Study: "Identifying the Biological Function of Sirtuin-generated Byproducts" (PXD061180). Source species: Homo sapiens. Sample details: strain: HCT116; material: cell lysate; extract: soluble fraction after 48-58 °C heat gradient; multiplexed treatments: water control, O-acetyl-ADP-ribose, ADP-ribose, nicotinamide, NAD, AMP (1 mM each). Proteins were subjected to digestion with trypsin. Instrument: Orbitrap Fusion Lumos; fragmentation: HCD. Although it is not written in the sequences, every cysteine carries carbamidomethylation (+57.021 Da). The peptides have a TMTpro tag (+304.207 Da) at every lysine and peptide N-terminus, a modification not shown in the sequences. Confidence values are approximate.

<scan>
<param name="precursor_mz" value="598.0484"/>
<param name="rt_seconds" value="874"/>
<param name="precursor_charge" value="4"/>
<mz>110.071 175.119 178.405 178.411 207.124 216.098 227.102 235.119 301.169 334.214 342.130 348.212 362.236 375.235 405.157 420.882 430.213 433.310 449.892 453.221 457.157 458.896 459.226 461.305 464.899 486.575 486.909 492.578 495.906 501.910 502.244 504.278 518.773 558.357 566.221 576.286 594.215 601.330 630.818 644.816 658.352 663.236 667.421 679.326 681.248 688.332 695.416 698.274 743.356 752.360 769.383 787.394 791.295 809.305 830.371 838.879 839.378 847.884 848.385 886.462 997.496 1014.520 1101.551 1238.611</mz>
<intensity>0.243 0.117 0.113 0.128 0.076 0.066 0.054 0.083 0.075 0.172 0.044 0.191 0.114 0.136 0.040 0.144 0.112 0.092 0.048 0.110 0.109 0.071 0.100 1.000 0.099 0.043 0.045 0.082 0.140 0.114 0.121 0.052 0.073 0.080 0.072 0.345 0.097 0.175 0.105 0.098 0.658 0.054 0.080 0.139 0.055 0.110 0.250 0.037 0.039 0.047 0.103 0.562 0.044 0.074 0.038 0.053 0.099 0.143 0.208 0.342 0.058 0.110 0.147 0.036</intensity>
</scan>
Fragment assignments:
110.07,imm(H)
175.12,y1
207.12,int PH-28
216.10,int SQ
227.10,int PE
235.12,int PH
301.17,y5^2+
342.13,int PED
348.21,b4^2+
362.24,b1
375.24,y3
430.21,b9^3+
433.31,a2
457.16,int PEDD
459.23,b10^3+
461.31,b2
501.91,b11^3+
502.24,b11^3+ M+1
504.28,y4
518.77,b7^2+
558.36,b3
576.29,b8^2+
594.22,int PEDDH
601.33,y5
644.82,b9^2+
658.35,y6
667.42,a4
679.33,b10-18^2+
681.25,int PEDDHS
688.33,b10^2+
695.42,b4
743.36,b11-18^2+
752.36,b11^2+
769.38,y7-18
787.39,y7
838.88,y15-18^2+
839.38,y15-17^2+
847.88,y15^2+
848.39,y15^2+ M+1
886.46,y8
997.50,y9-17
1014.52,y9
1101.55,y10
1238.61,y11
Hits:
* GVPHPEDDHSQVEGPESLR	0.99
Mods: only the fixed ones
Molecular formula: C95[13C]7H158N28[15N]2O36
Precursor mass error: +0.6 ppm
Explained intensity: 81%
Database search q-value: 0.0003
Stretches of unproven order: P5-D7, S17-L18